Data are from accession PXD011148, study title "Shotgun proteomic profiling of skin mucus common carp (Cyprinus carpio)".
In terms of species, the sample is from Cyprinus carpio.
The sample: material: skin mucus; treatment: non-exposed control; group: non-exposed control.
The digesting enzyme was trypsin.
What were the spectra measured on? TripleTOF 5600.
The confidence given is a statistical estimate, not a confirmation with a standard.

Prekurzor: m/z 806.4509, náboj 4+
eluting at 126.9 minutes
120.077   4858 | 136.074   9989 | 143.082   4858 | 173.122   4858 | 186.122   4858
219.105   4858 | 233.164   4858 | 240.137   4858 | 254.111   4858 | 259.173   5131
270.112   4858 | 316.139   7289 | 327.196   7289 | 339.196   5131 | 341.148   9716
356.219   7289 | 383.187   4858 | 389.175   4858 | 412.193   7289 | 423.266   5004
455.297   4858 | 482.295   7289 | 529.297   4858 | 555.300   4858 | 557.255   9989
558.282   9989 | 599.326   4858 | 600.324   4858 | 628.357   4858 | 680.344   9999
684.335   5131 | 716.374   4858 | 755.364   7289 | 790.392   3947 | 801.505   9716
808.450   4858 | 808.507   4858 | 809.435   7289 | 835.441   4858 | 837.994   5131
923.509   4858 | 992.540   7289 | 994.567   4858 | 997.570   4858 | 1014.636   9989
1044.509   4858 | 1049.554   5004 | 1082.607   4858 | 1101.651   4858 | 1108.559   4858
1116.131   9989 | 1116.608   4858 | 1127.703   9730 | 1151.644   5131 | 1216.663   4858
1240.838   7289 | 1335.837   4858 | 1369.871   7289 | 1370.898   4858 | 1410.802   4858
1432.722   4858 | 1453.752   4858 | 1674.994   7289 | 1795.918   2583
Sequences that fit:
1) FKSLFGQLAGADAEISAFELLNVLNKVVTK (highly likely, 90%)
PTMs: none | Calculated monoisotopic mass: 3221.7700 Da | Precursor error: +1.4 ppm | Intensity explained: 19% | Bond coverage: 8 of 29 | Residues whose order the peaks leave open: F1-Q7, G10-D12, A13-I15, S16-L20, N22-V23, L24-K30
Fragment ions: {"y(7)": 801.51, "b(7)": 808.45, "y(15)²⁺": 837.99, "b(9)": 992.54, "y(18)²⁺": 994.57, "y(9)": 1014.64, "y(21)²⁺": 1116.13, "y(10)": 1127.70, "y(22)²⁺": 1151.64, "y(15)": 1674.99}